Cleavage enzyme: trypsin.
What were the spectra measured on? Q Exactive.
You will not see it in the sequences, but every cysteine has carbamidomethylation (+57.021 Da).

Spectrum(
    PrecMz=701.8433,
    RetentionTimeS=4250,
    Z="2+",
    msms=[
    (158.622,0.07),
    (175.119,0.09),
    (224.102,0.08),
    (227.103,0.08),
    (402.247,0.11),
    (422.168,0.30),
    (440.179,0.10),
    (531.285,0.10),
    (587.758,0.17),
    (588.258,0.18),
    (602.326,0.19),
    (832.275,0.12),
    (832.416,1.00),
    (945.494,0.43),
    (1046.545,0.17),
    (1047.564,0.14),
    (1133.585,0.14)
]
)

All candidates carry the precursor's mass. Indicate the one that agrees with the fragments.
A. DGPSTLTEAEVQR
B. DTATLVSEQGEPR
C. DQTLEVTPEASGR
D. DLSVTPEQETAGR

DGPSTLTEAEVQR, listed as A.

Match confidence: very strong, 99%
Annotation: 175.12 y1, 402.25 y3, 531.29 y4, 602.33 y5, 832.42 y7, 945.49 y8, 1046.55 y9, 1133.59 y10, 440.18 b5-H2O